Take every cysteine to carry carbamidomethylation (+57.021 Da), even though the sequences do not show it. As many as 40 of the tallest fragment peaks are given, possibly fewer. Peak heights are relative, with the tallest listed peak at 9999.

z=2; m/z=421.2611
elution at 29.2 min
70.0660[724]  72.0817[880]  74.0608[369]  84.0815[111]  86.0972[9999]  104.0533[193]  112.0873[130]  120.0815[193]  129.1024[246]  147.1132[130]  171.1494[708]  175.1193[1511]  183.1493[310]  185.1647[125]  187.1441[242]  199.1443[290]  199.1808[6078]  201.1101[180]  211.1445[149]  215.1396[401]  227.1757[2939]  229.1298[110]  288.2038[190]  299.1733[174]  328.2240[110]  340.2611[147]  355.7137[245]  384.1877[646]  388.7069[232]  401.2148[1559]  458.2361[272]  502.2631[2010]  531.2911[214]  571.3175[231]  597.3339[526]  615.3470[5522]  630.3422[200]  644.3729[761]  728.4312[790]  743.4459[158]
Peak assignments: 175.1193 (y1+), 401.2148 (y3+), 502.2631 (y4+), 615.3470 (y5+), 728.4312 (y6+), 227.1757 (b2+), 340.2611 (b3+), 384.1877 (y3-NH3+), 597.3339 (y5-H2O+), 299.1733 (y5-H2O++), 355.7137 (y6-H2O++), 199.1808 (a2+), 187.1441 (LT-CO internal), 215.1396 (LT internal), 328.2240 (LLT internal), 70.0660 (imm(P)), 74.0608 (imm(T)), 86.0972 (imm(L/I)), 112.0873 (imm(R-NH3))
Candidates, best first:
1. LLLTPER, almost certain
PTMs: none
Molecular formula: C38H68N10O11
Calculated mass: 840.5069 Da
Intensity explained: 85%
Backbone bonds with an ion: 5 of 6
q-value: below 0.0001
Protein's organism: Photorhabdus laumondii
Measured neutral mass: 840.508 Da
Stretches of unproven order: P5-E6

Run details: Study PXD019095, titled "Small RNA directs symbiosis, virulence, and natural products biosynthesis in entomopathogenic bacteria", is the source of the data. The sample was obtained from Photorhabdus laumondii. The proteins were cleaved with trypsin. The mass spectrometer used for acquisition was Q Exactive.